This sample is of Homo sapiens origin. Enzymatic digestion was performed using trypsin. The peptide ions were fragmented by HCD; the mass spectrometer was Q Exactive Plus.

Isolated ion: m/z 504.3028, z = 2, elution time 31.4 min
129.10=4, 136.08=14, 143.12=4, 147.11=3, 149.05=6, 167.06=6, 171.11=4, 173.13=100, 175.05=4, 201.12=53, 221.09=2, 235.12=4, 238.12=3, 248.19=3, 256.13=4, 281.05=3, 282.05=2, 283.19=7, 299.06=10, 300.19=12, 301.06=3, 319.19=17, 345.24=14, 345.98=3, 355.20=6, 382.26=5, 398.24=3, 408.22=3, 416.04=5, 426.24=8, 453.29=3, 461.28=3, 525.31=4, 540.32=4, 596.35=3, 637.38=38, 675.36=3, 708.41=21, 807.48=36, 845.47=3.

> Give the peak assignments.
283.19,y3 +AGK[Label:13C(6)15N(2)]
382.26,y4 +V
453.29,y5 +A
540.32,y6 +S
637.38,y7 +P
319.19,y7²⁺
708.41,y8 +A
807.48,y9 +V
201.12,b2 +TV
300.19,b3 +V
173.13,a2
143.12,int(VA-CO)
171.11,int(VA)
238.12,int(APS-H2O)
256.13,int(APS)
355.20,int(VAPS)
426.24,int(PSAVA)

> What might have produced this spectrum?
TVVAPSAVAGK[Label:13C(6)15N(2)] 99%

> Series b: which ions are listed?
b2 and b3.

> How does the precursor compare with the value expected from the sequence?
The calculated m/z is 504.3024, so the error is +0.8 ppm.